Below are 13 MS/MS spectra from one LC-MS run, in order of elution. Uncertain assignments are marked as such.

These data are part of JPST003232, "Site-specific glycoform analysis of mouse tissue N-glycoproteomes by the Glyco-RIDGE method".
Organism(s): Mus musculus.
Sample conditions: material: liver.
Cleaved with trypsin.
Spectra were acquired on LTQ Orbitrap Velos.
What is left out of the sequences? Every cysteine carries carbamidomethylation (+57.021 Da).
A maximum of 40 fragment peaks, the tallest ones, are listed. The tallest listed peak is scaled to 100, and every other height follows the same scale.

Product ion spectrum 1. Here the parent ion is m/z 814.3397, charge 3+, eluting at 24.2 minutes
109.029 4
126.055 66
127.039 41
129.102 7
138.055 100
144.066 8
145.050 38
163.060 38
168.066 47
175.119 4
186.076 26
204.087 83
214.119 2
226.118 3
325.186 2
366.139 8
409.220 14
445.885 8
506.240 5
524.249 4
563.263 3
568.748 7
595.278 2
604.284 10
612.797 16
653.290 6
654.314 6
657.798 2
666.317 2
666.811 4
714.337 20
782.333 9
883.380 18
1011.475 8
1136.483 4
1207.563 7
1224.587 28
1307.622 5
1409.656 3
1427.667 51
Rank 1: VN(+1216.42)KTEEDYAR
Assignment confidence: fairly confident
PTMs: an N-glycan of composition HexNAc2Hex5 on N2
Explained intensity: 64%
Protein's organism: Mus musculus
Labelled peaks:
138.055	ox HexNAc fragment
204.087	ox HexNAc
1427.667	Y1
168.066	ox HexNAc-2H2O
1224.587	Y0
186.076	ox HexNAc-H2O
714.337	Y1(2+)
883.380	y7
612.797	Y0(2+)
409.220	y3
782.333	y6
366.139	ox HexHexNAc
1011.475	y8
144.066	ox HexNAc fragment
653.290	y5
506.240	y8(2+)
524.249	y4
175.119	y1
563.263	y9(2+)
325.186	b3-NH3
214.119	b2

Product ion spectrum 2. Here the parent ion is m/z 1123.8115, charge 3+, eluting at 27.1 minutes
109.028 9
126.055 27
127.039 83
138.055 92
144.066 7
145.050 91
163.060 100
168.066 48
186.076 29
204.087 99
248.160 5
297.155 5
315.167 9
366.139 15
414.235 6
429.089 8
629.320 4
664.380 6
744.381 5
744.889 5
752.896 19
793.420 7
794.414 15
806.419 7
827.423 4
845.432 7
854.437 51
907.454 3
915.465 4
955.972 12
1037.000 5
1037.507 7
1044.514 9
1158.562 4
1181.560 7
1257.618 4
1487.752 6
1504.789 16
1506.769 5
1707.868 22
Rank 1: VSQVLHEGGHN(+1864.63)VTK
Assignment confidence: fairly confident
PTMs: an N-glycan of composition HexNAc2Hex9 on N11
Explained intensity: 56%
Labelled peaks:
204.087	ox HexNAc
138.055	ox HexNAc fragment
854.437	Y1(2+)
168.066	ox HexNAc-2H2O
186.076	ox HexNAc-H2O
1707.868	Y1
752.896	Y0(2+)
1504.789	Y0
366.139	ox HexHexNAc
955.972	Y2(2+)
315.167	b3
1044.514	b10
793.420	b7
1037.507	Y3(2+) 13C
144.066	ox HexNAc fragment
414.235	b4
664.380	b6
1037.000	Y3(2+)
248.160	y2
297.155	b3-H2O
1257.618	b12
629.320	b12(2+)
1158.562	b11
907.454	b9

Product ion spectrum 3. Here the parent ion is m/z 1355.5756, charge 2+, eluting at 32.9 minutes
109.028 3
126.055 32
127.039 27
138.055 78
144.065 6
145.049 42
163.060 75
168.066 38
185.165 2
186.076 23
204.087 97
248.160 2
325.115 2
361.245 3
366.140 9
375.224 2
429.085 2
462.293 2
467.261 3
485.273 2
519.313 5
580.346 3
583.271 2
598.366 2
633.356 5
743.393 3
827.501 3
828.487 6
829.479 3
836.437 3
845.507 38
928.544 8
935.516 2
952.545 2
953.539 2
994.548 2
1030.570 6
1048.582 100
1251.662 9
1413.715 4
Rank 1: IVN(+1864.63)GTLTK
Assignment confidence: fairly confident
PTMs: an N-glycan of composition HexNAc2Hex9 on N3
Explained intensity: 65%
Protein's organism: Mus musculus
Labelled peaks:
1048.582	Y1
204.087	ox HexNAc
138.055	ox HexNAc fragment
168.066	ox HexNAc-2H2O
845.507	Y0
186.076	ox HexNAc-H2O
1251.662	Y2
366.140	ox HexHexNAc
144.065	ox HexNAc fragment
519.313	y5
633.356	y6
1413.715	Y3
467.261	b5-H2O
580.346	b6-H2O
361.245	y3
185.165	a2
248.160	y2
485.273	b5
462.293	y4

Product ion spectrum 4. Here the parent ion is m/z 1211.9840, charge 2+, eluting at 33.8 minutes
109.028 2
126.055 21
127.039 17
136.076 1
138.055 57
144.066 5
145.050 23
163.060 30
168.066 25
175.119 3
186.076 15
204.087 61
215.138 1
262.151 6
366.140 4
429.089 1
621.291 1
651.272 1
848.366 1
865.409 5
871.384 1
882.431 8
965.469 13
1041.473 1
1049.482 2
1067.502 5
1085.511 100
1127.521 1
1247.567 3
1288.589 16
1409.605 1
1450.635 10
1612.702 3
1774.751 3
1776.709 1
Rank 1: LTYN(+1540.53)ESR
Assignment confidence: fairly confident
PTMs: an N-glycan of composition HexNAc2Hex7 on N4
Explained intensity: 71%
Protein's organism: Mus musculus
Labelled peaks:
1085.511	Y1
204.087	ox HexNAc
138.055	ox HexNAc fragment
168.066	ox HexNAc-2H2O
1288.589	Y2
186.076	ox HexNAc-H2O
1450.635	Y3
882.431	Y0
262.151	y2
144.066	ox HexNAc fragment
366.140	ox HexHexNAc
1612.702	Y4
175.119	y1
1774.751	Y5
136.076	Imm-Y
215.138	b2
621.291	b5
651.272	y5-NH3

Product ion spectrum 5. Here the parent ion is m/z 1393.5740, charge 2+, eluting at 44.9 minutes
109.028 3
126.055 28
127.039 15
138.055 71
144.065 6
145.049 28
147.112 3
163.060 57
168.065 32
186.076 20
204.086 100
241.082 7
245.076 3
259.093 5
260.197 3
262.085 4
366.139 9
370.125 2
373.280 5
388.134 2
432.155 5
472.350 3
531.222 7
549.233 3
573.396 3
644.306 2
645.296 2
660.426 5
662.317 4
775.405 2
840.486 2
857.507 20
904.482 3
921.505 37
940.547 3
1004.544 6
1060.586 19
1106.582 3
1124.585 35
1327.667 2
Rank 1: N(+1864.63)M(+15.99)STVLLK
Assignment confidence: fairly confident
PTMs: an N-glycan of composition HexNAc2Hex9 on N1 and oxidation on M2
Explained intensity: 64%
Protein's organism: Mus musculus
Labelled peaks:
204.086	ox HexNAc
138.055	ox HexNAc fragment
921.505	Y0
1124.585	Y1
168.065	ox HexNAc-2H2O
186.076	ox HexNAc-H2O
366.139	ox HexHexNAc
531.222	b5-H2O
144.065	ox HexNAc fragment
373.280	y3
432.155	b4-H2O
660.426	y6
262.085	b2
662.317	b6
472.350	y4
260.197	y2
549.233	b5
147.112	y1
573.396	y5
775.405	b7
1327.667	Y2
645.296	b6-NH3
644.306	b6-H2O

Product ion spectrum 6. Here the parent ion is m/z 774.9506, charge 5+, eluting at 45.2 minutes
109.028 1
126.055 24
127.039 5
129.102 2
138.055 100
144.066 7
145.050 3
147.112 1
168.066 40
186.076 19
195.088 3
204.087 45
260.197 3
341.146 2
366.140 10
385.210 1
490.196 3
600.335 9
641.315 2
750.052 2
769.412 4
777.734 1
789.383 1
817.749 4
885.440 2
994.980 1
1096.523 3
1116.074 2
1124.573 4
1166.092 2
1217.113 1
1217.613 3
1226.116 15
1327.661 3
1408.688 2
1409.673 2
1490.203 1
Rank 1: SRYPHKPEIN(+1622.58)STTHPGADLK
Assignment confidence: fairly confident
PTMs: an N-glycan of composition HexNAc4Hex5 on N10
Explained intensity: 84%
Protein's organism: Mus musculus
Labelled peaks:
138.055	ox HexNAc fragment
204.087	ox HexNAc
168.066	ox HexNAc-2H2O
186.076	ox HexNAc-H2O
1226.116	Y1(2+)
366.140	ox HexHexNAc
600.335	y6
144.066	ox HexNAc fragment
1124.573	Y0(2+)
817.749	Y1(3+)
769.412	b6
260.197	y2
1327.661	Y2(2+)
129.102	y1-H2O
641.315	b5
885.440	Y2(3+)
1408.688	Y3(2+)
750.052	Y0(3+)
341.146	internal PGAD
994.980	b18(2+)
385.210	b6(2+)
147.112	y1

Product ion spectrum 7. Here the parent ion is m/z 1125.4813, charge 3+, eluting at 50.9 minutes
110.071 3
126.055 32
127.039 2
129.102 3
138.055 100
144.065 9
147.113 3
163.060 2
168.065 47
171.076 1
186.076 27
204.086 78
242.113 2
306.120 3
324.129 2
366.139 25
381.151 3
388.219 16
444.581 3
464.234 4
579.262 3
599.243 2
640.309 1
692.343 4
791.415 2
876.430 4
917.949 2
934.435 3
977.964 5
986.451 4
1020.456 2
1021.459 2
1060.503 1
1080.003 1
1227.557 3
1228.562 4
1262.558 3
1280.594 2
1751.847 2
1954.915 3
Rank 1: KTN(+1622.58)QSCELVIDSTEK
Assignment confidence: fairly confident
PTMs: an N-glycan of composition HexNAc4Hex5 on N3
Explained intensity: 77%
Protein's organism: Mus musculus
Labelled peaks:
138.055	ox HexNAc fragment
204.086	ox HexNAc
168.065	ox HexNAc-2H2O
186.076	ox HexNAc-H2O
366.139	ox HexHexNAc
144.065	ox HexNAc fragment
977.964	Y1(2+)
876.430	Y0(2+)
464.234	y4
692.343	y6
129.102	y1-H2O
579.262	y5
1954.915	Y1
147.113	y1
1280.594	y11
1751.847	Y0
791.415	y7
1060.503	b9

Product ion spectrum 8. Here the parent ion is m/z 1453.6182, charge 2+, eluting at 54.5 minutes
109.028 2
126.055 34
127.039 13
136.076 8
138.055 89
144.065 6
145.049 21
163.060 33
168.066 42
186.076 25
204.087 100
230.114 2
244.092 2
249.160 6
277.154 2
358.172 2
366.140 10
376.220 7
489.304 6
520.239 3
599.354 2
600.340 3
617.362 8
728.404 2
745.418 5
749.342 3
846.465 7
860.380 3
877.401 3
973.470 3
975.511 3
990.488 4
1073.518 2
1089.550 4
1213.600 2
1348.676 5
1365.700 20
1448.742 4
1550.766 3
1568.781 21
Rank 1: YLN(+1540.53)ETQQLTQK
Assignment confidence: fairly confident
PTMs: an N-glycan of composition HexNAc2Hex7 on N3
Explained intensity: 77%
Protein's organism: Mus musculus
Labelled peaks:
204.087	ox HexNAc
138.055	ox HexNAc fragment
168.066	ox HexNAc-2H2O
186.076	ox HexNAc-H2O
1568.781	Y1
1365.700	Y0
366.140	ox HexHexNAc
136.076	Imm-Y
617.362	y5
376.220	y3
846.465	y7
144.065	ox HexNAc fragment
489.304	y4
249.160	a2
745.418	y6
1089.550	y9
990.488	b8
600.340	y5-NH3
877.401	b7
975.511	y8
860.380	b7-NH3
973.470	b8-NH3
520.239	b4
749.342	b6
1073.518	b9-H2O
358.172	internal TQQ
277.154	b2
230.114	internal TQ
244.092	internal NE
599.354	y5-H2O

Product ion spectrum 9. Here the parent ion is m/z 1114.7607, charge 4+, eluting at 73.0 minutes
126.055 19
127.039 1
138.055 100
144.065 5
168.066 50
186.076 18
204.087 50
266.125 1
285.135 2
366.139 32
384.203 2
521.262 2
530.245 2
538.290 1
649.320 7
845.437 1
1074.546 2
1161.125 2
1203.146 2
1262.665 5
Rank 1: FHVHQPVTQPFLQVTNTTVK carrying about 2134 Da of N-glycan of unsettled composition, taking the precursor as the M+1 isotope peak
Assignment confidence: fairly confident
Labelled peaks:
138.055	ox HexNAc fragment
204.087	ox HexNAc
168.066	ox HexNAc-2H2O
366.139	ox HexHexNAc
186.076	ox HexNAc-H2O
649.320	b5
144.065	ox HexNAc fragment
1262.665	Y1(2+)
384.203	b3
1074.546	b9
521.262	b4
1161.125	Y0(2+)
285.135	b2
266.125	internal HQ
845.437	b7

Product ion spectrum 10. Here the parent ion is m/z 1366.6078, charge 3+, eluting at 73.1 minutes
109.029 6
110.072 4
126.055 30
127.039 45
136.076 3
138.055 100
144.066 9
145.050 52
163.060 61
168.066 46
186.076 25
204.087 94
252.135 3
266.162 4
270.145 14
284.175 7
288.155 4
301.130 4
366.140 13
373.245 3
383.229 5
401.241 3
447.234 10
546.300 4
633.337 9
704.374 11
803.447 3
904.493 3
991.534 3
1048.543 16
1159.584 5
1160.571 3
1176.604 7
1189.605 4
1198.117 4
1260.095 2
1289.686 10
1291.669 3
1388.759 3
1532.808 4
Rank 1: no peptide assigned

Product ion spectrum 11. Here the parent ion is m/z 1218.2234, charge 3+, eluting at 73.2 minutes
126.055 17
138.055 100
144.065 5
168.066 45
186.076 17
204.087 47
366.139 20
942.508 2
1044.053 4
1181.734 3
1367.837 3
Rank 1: not identified

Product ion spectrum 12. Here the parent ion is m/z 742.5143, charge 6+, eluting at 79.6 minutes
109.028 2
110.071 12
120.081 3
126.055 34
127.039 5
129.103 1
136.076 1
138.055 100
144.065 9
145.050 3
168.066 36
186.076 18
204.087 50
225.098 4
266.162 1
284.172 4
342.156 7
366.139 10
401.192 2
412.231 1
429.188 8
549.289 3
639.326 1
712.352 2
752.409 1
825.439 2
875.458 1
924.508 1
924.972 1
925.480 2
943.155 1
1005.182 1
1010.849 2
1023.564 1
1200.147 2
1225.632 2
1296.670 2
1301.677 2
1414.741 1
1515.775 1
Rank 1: FGHSPLIN(+1622.58)LTGGLSHASDVVLYHQHK
Assignment confidence: fairly confident
PTMs: an N-glycan of composition HexNAc4Hex5 on N8
Explained intensity: 85%
Protein's organism: Mus musculus
Labelled peaks:
138.055	ox HexNAc fragment
204.087	ox HexNAc
168.066	ox HexNAc-2H2O
186.076	ox HexNAc-H2O
110.071	Imm-H
366.139	ox HexHexNAc
144.065	ox HexNAc fragment
429.188	b4
342.156	b3
225.098	internal HS
284.172	y2
549.289	y4
120.081	Imm-F
712.352	y5
1225.632	y10
825.439	y6
1296.670	y11
401.192	a4
925.480	y17(2+) 13C
1200.147	y22(2+)
1010.849	Y1(3+)
266.162	y2-H2O
924.508	y7
924.972	y17(2+)
136.076	Imm-Y
129.103	y1-H2O
752.409	b7
943.155	Y0(3+)
412.231	y3
639.326	b6
1515.775	Y1(2+)

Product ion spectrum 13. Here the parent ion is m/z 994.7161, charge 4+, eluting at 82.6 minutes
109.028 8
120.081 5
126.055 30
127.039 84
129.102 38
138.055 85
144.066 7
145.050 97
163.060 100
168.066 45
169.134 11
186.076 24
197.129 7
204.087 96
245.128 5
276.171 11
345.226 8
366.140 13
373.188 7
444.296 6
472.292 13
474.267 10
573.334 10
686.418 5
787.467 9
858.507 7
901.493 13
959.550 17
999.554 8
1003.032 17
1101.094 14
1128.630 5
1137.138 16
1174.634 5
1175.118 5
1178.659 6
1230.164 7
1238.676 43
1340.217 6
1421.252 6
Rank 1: KFPVPFQKEN(+1702.58)VTATLVELGR
Assignment confidence: fairly confident
PTMs: an N-glycan of composition HexNAc2Hex8 on N10
Explained intensity: 54%
Labelled peaks:
204.087	ox HexNAc
138.055	ox HexNAc fragment
168.066	ox HexNAc-2H2O
1238.676	Y1(2+)
186.076	ox HexNAc-H2O
959.550	y9
1137.138	Y0(2+)
901.493	y16(2+)
366.140	ox HexHexNAc
472.292	b4
169.134	internal PV-CO
276.171	b2
474.267	y4
573.334	y5
787.467	y7
345.226	y3
999.554	y18(2+)
197.129	internal PV
144.066	ox HexNAc fragment
373.188	internal PFQ
858.507	y8
444.296	a4
1340.217	Y2(2+)
1421.252	Y3(2+)
245.128	internal FP
686.418	y6
120.081	Imm-F